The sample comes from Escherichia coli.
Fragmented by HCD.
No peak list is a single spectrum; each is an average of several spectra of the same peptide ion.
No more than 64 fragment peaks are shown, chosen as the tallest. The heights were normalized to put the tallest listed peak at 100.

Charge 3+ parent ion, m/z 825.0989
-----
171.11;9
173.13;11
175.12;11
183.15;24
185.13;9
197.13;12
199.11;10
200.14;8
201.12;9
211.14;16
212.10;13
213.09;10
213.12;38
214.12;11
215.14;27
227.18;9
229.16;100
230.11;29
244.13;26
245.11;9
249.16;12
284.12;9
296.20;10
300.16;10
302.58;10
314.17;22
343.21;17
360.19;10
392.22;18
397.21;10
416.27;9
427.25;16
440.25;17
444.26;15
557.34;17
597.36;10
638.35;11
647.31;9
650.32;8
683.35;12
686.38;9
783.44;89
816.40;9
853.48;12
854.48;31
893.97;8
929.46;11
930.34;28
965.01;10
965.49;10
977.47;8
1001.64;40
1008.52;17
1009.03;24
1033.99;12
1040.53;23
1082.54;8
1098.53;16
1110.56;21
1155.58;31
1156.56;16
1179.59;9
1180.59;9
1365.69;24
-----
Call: IAELLN[Deamidated]VEPQPLDGEAPELTPAR
Certainty: firm
Alternatives: none in contention
Formula: C109H177N27O38 | Matched intensity: 34% | Bonds covered: 14 of 22 | Residues the ladder does not order: L5-Q10, P11-L12, G14-E15, P21-A22
Annotation: 175.12 (y1), 185.13 (b2), 214.12 (y4-NH3^2), 314.17 (b3), 343.21 (y3), 392.22 (y7^2), 427.25 (b4), 444.26 (y4), 557.34 (y5), 638.35 (b6-NH3), 683.35 (y13^2), 686.38 (y6), 783.44 (y7), 854.48 (y8), 965.49 (y9-H2O), 1040.53 (y10), 1155.58 (y11), 1180.59 (y22^2), 1365.69 (y13)